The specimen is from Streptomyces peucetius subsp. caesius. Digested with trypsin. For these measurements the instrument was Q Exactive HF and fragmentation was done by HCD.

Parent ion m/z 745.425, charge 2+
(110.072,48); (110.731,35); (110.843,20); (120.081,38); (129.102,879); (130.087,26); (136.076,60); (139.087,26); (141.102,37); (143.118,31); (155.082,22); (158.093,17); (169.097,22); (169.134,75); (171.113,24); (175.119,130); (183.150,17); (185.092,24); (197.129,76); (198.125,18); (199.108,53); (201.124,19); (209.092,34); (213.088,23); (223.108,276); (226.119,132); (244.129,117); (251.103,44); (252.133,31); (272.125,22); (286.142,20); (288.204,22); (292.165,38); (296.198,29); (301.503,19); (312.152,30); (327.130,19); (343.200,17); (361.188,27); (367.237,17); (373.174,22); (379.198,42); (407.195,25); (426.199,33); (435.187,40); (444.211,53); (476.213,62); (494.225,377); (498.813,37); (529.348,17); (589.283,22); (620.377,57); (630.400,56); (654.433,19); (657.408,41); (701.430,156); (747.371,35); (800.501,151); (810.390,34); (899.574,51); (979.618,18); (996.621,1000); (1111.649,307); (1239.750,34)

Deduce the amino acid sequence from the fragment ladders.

Precursor m/z = 745.425, charge = 2+, neutral mass = 1488.835 Da.

We read the y series from the C-terminus, starting from water plus a proton (19.018):
y1 175.119: +156.101 = R
y2 288.204: +113.085 = L/I
y4 529.348: +241.144 = possibly L/I + Q (order not shown)
y5 630.400: +101.052 = T
y6 701.430: +71.030 = A
y7 800.501: +99.071 = V
y8 899.574: +99.073 = V
y9 996.621: +97.047 = P
y10 1111.649: +115.028 = D
y11 1239.750: +128.101 = K
MH+ minus the last y ion: 250.09 = possibly S + Y (order not shown)

The b-ion series, read from the N-terminus, with a start of 1.007 (one proton):
b2 251.103: +250.096 = possibly S + Y (order not shown)
b3 379.198: +128.095 = K
b4 494.225: +115.027 = D

Putting the steps together: <250.096>KDPVVAT<241.144>LR. This is not a full sequence. Each L may be isoleucine.

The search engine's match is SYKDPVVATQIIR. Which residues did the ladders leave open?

Gap 250.096 -> SY (250.095)
Gap 241.144 -> QI (241.143)
Peptide mass: 1488.830 Da (calculated).

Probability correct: 99%
Fragment matches: 175.119 y(1), 288.204 y(2), 529.348 y(4), 630.400 y(5), 701.430 y(6), 800.501 y(7), 899.574 y(8), 996.621 y(9), 498.813 y(9)(2+), 1111.649 y(10), 1239.750 y(11), 620.377 y(11)(2+), 251.103 b(2), 379.198 b(3), 494.225 b(4), 158.093 y(1)-17, 361.188 b(3)-18, 476.213 b(4)-18, 223.108 a(2), 143.118 VA-28 internal, 169.134 PV-28 internal, 171.113 VA internal, 185.092 DP-28 internal, 197.129 PV internal, 213.088 DP internal, 244.129 KD internal, 292.165 YK internal, 296.198 PVV internal, 343.200 TQI internal, 367.237 PVVA internal, 407.195 YKD internal, 136.076 imm Y